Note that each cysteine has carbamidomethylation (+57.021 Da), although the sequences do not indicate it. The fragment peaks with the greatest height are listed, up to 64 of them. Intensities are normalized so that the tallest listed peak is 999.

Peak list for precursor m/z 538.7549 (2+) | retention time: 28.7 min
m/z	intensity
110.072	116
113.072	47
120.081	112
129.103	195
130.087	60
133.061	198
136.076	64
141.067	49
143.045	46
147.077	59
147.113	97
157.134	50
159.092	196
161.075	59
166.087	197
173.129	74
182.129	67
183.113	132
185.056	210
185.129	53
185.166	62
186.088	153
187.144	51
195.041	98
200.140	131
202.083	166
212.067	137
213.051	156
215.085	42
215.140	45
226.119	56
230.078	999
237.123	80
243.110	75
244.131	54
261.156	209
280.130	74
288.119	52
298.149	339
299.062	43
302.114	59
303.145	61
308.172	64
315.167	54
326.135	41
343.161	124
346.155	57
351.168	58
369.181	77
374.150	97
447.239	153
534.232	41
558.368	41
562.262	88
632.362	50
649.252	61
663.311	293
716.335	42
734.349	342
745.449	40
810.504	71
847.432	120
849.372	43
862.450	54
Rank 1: DNLATDWNK (near certain, 99%)
Formula: C46H69N13O17
Monoisotopic mass: 1075.4934 Da
Intensity explained: 52%
Bond coverage: 7 of 8
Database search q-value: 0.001
Stretches of unproven order: D1-N2
Fragment assignments: [(129.103, "y1-18"), (130.087, "y1-17"), (147.113, "y1"), (157.134, "internal LA-28"), (159.092, "imm(W)"), (185.129, "internal LA"), (202.083, "a2"), (212.067, "b2-18"), (213.051, "b2-17"), (230.078, "b2"), (244.131, "y2-17"), (261.156, "y2"), (288.119, "internal ATD"), (302.114, "internal DW"), (315.167, "a3"), (326.135, "b3-17"), (343.161, "b3"), (447.239, "y3"), (562.262, "y4"), (663.311, "y5"), (716.335, "y6-18"), (734.349, "y6"), (847.432, "y7")]

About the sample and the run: The sample was digested using trypsin. Recorded with HCD fragmentation (instrument: Q Exactive HF).